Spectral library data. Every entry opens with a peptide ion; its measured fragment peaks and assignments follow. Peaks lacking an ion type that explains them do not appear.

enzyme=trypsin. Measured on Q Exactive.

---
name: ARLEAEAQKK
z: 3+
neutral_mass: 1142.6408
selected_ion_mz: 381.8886
peakList:
  - mz: 101.071
    intensity: 9
    annotation: "imm. Q"
  - mz: 102.056
    intensity: 62
    annotation: "imm. E"
  - mz: 129.103
    intensity: 98
    annotation: "y1-H2O"
  - mz: 130.087
    intensity: 14
    annotation: "y1-NH3"
  - mz: 147.113
    intensity: 18
    annotation: "y1"
  - mz: 173.092
    intensity: 10
    annotation: "internal-EA-CO"
  - mz: 183.077
    intensity: 12
    annotation: "internal-EA-H2O"
  - mz: 200.104
    intensity: 10
    annotation: "internal-AQ"
  - mz: 201.087
    intensity: 9
    annotation: "internal-EA"
  - mz: 211.119
    intensity: 52
    annotation: "b2-NH3"
  - mz: 228.146
    intensity: 44
    annotation: "b2"
  - mz: 257.162
    intensity: 5
    annotation: "internal-QK"
  - mz: 257.198
    intensity: 5
    annotation: "y2-H2O"
  - mz: 275.208
    intensity: 25
    annotation: "y2"
  - mz: 313.235
    intensity: 16
    annotation: "a3"
  - mz: 324.206
    intensity: 4
    annotation: "b3-NH3"
  - mz: 341.230
    intensity: 24
    annotation: "b3"
  - mz: 385.258
    intensity: 8
    annotation: "y3-H2O"
  - mz: 386.240
    intensity: 15
    annotation: "y3-NH3"
  - mz: 442.278
    intensity: 46
    annotation: "a4"
  - mz: 470.274
    intensity: 100
    annotation: "b4"
  - mz: 474.306
    intensity: 31
    annotation: "y4"
  - mz: 513.317
    intensity: 20
    annotation: "a5"
  - mz: 523.300
    intensity: 7
    annotation: "b5-H2O"
  - mz: 541.311
    intensity: 43
    annotation: "b5"
  - mz: 585.339
    intensity: 15
    annotation: "y5-H2O"
  - mz: 603.347
    intensity: 9
    annotation: "y5"
  - mz: 642.357
    intensity: 15
    annotation: "a6"
  - mz: 670.354
    intensity: 16
    annotation: "b6"
Posterior probability: 0.99

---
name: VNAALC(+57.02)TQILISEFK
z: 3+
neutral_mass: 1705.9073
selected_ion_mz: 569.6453
peakList:
  - mz: 101.071
    intensity: 11
    annotation: "imm. Q"
  - mz: 102.055
    intensity: 12
    annotation: "imm. E"
  - mz: 120.081
    intensity: 100
    annotation: "imm. F"
  - mz: 129.102
    intensity: 52
    annotation: "y1-H2O"
  - mz: 130.087
    intensity: 19
    annotation: "y1-NH3"
  - mz: 133.043
    intensity: 19
    annotation: "imm. C(cam)"
  - mz: 147.113
    intensity: 49
    annotation: "y1"
  - mz: 186.088
    intensity: 15
    annotation: "internal-NA"
  - mz: 189.087
    intensity: 9
    annotation: "internal-SE-CO"
  - mz: 199.181
    intensity: 21
    annotation: "internal-IL-CO"
  - mz: 201.124
    intensity: 9
    annotation: "internal-IS"
  - mz: 214.119
    intensity: 20
    annotation: "b2"
  - mz: 217.082
    intensity: 14
    annotation: "internal-SE"
  - mz: 227.176
    intensity: 17
    annotation: "internal-IL"
  - mz: 257.124
    intensity: 12
    annotation: "internal-NAA"
  - mz: 276.171
    intensity: 11
    annotation: "y2-H2O"
  - mz: 285.156
    intensity: 35
    annotation: "b3"
  - mz: 294.181
    intensity: 47
    annotation: "y2"
  - mz: 356.194
    intensity: 17
    annotation: "b4"
  - mz: 370.209
    intensity: 15
    annotation: "internal-NAAL"
  - mz: 405.211
    intensity: 12
    annotation: "y3-H2O"
  - mz: 510.256
    intensity: 21
    annotation: "y4"
  - mz: 623.339
    intensity: 23
    annotation: "y5"
Posterior probability: 0.99

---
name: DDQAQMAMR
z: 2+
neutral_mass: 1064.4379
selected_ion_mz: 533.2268
peakList:
  - mz: 104.053
    intensity: 8
    annotation: "imm. M"
  - mz: 112.087
    intensity: 5
    annotation: "imm. R-NH3"
  - mz: 158.092
    intensity: 11
    annotation: "y1-NH3"
  - mz: 175.119
    intensity: 46
    annotation: "y1"
  - mz: 200.103
    intensity: 15
    annotation: "internal-QA"
  - mz: 203.066
    intensity: 27
    annotation: "a2"
  - mz: 203.084
    intensity: 12
    annotation: "internal-MA"
  - mz: 231.061
    intensity: 50
    annotation: "b2"
  - mz: 244.092
    intensity: 8
    annotation: "internal-DQ"
  - mz: 289.132
    intensity: 8
    annotation: "y2-NH3"
  - mz: 306.159
    intensity: 20
    annotation: "y2"
  - mz: 331.143
    intensity: 15
    annotation: "internal-AQM"
  - mz: 359.120
    intensity: 19
    annotation: "b3"
  - mz: 377.196
    intensity: 25
    annotation: "y3"
  - mz: 430.154
    intensity: 7
    annotation: "b4"
  - mz: 508.240
    intensity: 69
    annotation: "y4"
  - mz: 619.272
    intensity: 22
    annotation: "y5-NH3"
  - mz: 636.295
    intensity: 73
    annotation: "y5"
  - mz: 707.335
    intensity: 100
    annotation: "y6"
  - mz: 818.362
    intensity: 22
    annotation: "y7-NH3"
  - mz: 835.400
    intensity: 9
    annotation: "y7"
Posterior probability: 0.99

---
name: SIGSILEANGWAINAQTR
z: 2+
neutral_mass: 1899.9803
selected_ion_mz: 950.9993
peakList:
  - mz: 158.092
    intensity: 11
    annotation: "y1-NH3"
  - mz: 173.128
    intensity: 100
    annotation: "a2"
  - mz: 175.119
    intensity: 42
    annotation: "y1"
  - mz: 201.123
    intensity: 77
    annotation: "b2"
  - mz: 215.137
    intensity: 7
    annotation: "internal-LE-CO"
  - mz: 240.134
    intensity: 33
    annotation: "b3-H2O"
  - mz: 243.133
    intensity: 11
    annotation: "internal-LE"
  - mz: 258.145
    intensity: 37
    annotation: "b3"
  - mz: 299.171
    intensity: 10
    annotation: "internal-AIN"
  - mz: 327.166
    intensity: 56
    annotation: "b4-H2O"
  - mz: 345.176
    intensity: 25
    annotation: "b4"
  - mz: 440.249
    intensity: 21
    annotation: "b5-H2O"
  - mz: 475.264
    intensity: 10
    annotation: "y4"
  - mz: 572.276
    intensity: 8
    annotation: "y5-NH3"
  - mz: 589.305
    intensity: 44
    annotation: "y5"
  - mz: 702.391
    intensity: 27
    annotation: "y6"
  - mz: 773.429
    intensity: 52
    annotation: "y7"
  - mz: 959.505
    intensity: 29
    annotation: "y8"
  - mz: 1016.528
    intensity: 69
    annotation: "y9"
  - mz: 1113.542
    intensity: 9
    annotation: "y10-NH3"
  - mz: 1130.577
    intensity: 52
    annotation: "y10"
  - mz: 1201.606
    intensity: 96
    annotation: "y11"
  - mz: 1330.661
    intensity: 71
    annotation: "y12"
  - mz: 1426.743
    intensity: 13
    annotation: "b14"
  - mz: 1443.737
    intensity: 48
    annotation: "y13"
Posterior probability: 0.99